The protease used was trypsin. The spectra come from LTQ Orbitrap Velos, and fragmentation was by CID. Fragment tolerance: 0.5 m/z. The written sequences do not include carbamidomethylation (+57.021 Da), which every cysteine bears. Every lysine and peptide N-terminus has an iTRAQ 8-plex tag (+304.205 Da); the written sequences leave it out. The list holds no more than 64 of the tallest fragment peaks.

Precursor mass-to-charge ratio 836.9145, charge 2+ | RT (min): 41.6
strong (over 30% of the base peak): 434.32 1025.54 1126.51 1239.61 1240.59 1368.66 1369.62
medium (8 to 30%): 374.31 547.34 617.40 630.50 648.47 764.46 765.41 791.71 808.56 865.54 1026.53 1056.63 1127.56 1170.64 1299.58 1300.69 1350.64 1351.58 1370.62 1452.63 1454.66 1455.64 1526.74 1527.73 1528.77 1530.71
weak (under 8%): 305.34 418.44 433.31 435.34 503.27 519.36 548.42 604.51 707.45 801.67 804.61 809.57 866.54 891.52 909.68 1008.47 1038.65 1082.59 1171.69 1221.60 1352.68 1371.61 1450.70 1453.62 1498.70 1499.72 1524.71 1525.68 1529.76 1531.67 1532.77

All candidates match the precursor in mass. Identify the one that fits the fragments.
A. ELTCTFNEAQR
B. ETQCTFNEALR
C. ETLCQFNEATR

ELTCTFNEAQR, candidate A. b and y ions that find a matching peak: 19 for A, 3 for B and 8 for C.

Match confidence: 99%
Marked peaks:
- y3, 374.31
- y4, 503.27
- y5, 617.40
- y6, 764.46
- y7, 865.54
- y7(2+), 433.31
- y8, 1025.54
- y9, 1126.51
- y10, 1239.61
- b1, 434.32
- b2, 547.34
- b3, 648.47
- b4, 808.56
- b5, 909.68
- b6, 1056.63
- b7, 1170.64
- b8, 1299.58
- b10, 1498.70
- y8-NH3, 1008.47
- y10-H2O, 1221.60
- b3-H2O, 630.50
- b5-H2O, 891.52
- b6-H2O, 1038.65
- a2, 519.36
- b1 13C, 435.34
- b2 13C, 548.42
- y6 13C, 765.41
- b4 13C, 809.57
- y7 13C, 866.54
- y8 13C, 1026.53
- y9 13C, 1127.56
- b7 13C, 1171.69
- y10 13C, 1240.59
- b8 13C, 1300.69
- b10 13C, 1499.72